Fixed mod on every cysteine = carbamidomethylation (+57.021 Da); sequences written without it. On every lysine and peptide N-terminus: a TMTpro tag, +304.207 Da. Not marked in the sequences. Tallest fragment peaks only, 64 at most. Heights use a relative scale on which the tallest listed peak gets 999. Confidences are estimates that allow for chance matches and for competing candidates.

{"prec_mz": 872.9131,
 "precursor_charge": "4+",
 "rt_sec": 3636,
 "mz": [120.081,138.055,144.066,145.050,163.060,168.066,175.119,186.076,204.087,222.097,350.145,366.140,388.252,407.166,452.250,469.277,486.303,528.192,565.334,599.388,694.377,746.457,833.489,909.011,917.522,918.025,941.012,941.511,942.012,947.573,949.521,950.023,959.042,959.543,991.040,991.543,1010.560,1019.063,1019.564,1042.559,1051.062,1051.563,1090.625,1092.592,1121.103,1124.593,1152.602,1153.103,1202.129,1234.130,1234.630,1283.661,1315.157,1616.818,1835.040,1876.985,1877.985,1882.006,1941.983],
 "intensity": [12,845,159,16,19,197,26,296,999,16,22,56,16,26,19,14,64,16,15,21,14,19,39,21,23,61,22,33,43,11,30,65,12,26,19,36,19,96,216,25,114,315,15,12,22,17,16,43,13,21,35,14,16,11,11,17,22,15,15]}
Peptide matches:
1. M[Oxidation]IENGSLSFLPTLR, glycosylated (about 1591 Da of glycan, composition uncertain) 0.90
Neutral mass: 3487.623 Da
Peak identities: 120.08 = imm F, 138.06 = HexNAc fragment oxonium, 144.07 = HexNAc fragment oxonium, 168.07 = HexNAc-2H2O oxonium, 175.12 = y(1), 186.08 = HexNAc-H2O oxonium, 204.09 = HexNAc oxonium, 366.14 = HexHexNAc oxonium, 452.25 = b(1), 469.28 = y(4)-NH3, 486.30 = y(4), 528.19 = Hex2HexNAc oxonium, 565.33 = b(2), 599.39 = y(5), 694.38 = b(3), 746.46 = y(6), 833.49 = y(7), 949.52 = Y0++, 950.02 = Y0++ isotope, 1051.06 = Y1++, 1090.63 = y(10)

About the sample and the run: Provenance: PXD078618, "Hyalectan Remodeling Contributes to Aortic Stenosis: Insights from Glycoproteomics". The sample comes from Homo sapiens. Recorded for this sample: material: aortic valve leaflet; extract: guanidine HCl extract, glycopeptide enriched (HILIC-Z); multiplexed groups: control valve, noncalcified and calcified regions of diseased valve, pooled reference. Digestion enzyme: trypsin. MS instrument: Orbitrap Ascend | fragmentation: HCD.